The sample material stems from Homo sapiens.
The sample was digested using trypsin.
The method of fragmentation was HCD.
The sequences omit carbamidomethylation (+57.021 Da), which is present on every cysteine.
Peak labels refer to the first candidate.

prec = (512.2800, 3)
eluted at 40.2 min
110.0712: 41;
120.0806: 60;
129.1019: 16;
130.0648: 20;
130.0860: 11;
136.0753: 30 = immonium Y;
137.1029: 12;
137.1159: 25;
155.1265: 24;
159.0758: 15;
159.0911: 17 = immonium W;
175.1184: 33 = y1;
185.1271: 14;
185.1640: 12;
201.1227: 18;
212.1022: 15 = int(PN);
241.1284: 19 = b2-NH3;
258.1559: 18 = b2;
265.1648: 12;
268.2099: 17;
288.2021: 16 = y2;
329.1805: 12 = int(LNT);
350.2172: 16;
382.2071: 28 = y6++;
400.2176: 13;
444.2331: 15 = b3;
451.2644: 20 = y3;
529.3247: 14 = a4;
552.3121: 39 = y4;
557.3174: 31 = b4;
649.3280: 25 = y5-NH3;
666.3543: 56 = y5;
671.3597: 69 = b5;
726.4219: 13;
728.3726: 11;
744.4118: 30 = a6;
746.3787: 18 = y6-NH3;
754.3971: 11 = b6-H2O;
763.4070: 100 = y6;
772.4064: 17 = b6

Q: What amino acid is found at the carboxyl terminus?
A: The residue is arginine (R).

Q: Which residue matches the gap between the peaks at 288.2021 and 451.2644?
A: The interval measures 163.0623 and matches tyrosine (Y), residue mass 163.0633.

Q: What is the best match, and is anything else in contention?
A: TRWLNTPNTYLR
Assignment confidence: 90%
Could also be: n/a

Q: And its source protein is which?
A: Beta-adducin (ADD2, P35612), residues 431 to 442.

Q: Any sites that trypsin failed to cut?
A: 1 found, after R2.